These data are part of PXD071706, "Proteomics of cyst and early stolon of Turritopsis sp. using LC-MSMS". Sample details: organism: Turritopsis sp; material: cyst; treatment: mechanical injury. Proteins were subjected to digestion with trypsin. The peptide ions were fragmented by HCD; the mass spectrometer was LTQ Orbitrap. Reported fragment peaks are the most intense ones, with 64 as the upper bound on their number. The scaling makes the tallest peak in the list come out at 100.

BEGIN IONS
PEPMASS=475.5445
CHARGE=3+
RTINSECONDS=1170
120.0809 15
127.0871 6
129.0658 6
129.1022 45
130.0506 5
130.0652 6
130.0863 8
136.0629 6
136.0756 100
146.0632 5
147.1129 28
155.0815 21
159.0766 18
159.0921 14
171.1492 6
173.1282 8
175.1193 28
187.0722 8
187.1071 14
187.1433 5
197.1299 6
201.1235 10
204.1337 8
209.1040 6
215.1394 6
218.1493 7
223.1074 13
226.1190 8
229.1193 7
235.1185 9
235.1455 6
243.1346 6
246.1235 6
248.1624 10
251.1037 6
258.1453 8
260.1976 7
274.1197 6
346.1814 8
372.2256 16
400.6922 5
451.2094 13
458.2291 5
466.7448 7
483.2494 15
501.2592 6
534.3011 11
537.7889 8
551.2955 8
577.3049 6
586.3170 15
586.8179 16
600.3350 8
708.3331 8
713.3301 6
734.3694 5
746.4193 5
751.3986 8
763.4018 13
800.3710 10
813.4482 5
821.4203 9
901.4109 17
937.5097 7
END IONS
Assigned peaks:
ion	m/z
y1	175.12
y3	346.18
y4	483.25
y6	713.33
y7	800.37
y7++	400.69
y8	901.41
y8++	451.21
b2	251.10
a2	223.11
immonium Y	136.08
immonium W	159.09
Likeliest peptide: YSSWTSTEHGNR
Confidence: 0.99
Alternatives: nothing close
Modifications: none
Formula: C60H85N19O22
Calculated mass: 1423.6117 Da
Error: +0.0 ppm
Explained intensity: 32%
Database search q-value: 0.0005
Order not shown by the fragments: Y1-S2, S3-W4, T7-E8, G10-N11